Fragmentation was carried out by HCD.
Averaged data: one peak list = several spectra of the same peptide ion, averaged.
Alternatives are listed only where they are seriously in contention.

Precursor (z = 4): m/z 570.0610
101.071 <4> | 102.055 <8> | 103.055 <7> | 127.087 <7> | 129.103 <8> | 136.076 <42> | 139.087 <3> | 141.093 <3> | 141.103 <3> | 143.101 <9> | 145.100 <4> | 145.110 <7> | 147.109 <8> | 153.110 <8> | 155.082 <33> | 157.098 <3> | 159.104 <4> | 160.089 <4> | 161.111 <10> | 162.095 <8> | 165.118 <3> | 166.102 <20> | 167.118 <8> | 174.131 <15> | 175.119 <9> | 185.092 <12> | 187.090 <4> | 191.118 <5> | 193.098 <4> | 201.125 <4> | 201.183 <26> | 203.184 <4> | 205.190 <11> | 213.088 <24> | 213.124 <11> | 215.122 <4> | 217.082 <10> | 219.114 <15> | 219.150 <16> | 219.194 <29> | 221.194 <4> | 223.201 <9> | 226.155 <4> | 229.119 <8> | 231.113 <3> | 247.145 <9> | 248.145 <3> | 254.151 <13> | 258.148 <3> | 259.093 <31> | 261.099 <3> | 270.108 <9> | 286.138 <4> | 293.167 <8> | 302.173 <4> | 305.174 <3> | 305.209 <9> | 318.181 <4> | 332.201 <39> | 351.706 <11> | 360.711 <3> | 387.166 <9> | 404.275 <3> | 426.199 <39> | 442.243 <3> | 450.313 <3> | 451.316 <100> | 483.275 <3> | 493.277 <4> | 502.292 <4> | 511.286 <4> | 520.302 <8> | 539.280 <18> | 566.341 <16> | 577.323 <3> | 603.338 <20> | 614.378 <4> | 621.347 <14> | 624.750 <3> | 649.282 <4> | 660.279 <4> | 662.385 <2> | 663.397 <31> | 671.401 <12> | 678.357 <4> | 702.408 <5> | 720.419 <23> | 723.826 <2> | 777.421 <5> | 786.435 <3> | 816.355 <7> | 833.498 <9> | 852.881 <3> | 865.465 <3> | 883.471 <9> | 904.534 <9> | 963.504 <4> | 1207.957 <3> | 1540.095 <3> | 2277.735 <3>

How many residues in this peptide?
16 amino acid residues.

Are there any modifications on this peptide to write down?
Yes, this peptide carries an iTRAQ 8-plex tag on the N-terminus and an iTRAQ 8-plex tag on K16.

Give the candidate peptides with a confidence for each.
(itraq8)-GGTTVIAFVEDPDGYK(itraq8)
How sure: near certain, 99%
Not ruled out: nothing close

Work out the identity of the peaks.
102.06 Imm-E | 136.08 Imm-Y | 270.11 int. PDG | 302.17 int. TTV | 305.21 whole tag | 318.18 int. AFV | 332.20 int. IAF | 442.24 y5 2+ | 451.32 y1 | 502.29 b3-H2O | 520.30 b3 | 603.34 b4-H2O | 614.38 y2 | 621.35 b4 | 671.40 y3 | 702.41 b5-H2O | 720.42 b5 | 786.44 y4 | 833.50 b6 | 865.47 y5-H2O | 883.47 y5 | 904.53 b7